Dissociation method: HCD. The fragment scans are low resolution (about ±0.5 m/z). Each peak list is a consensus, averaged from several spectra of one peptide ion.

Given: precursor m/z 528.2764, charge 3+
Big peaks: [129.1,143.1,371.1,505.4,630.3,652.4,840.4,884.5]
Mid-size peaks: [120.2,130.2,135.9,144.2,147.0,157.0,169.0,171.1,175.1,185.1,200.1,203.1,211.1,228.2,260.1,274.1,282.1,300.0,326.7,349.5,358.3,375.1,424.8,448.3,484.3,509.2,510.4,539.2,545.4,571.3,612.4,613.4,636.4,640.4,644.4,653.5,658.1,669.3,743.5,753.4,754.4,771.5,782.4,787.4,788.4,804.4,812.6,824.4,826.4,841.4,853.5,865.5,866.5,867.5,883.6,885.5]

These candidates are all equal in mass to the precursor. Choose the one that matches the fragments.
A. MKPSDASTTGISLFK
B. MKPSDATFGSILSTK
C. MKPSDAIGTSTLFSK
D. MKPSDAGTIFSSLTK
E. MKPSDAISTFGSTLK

E; MKPSDAISTFGSTLK.

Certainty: 0.99
Matched peaks: 120.2: immonium F, 129.1: y1-H2O, 147.0: y1, 260.1: b2 or y2, 326.7: y6²⁺, 448.3: y4, 505.4: y5, 630.3: b6, 652.4: y6, 653.5: y6 M+1, 743.5: b7, 753.4: y7, 754.4: y7 M+1, 840.4: y8, 841.4: y8 M+1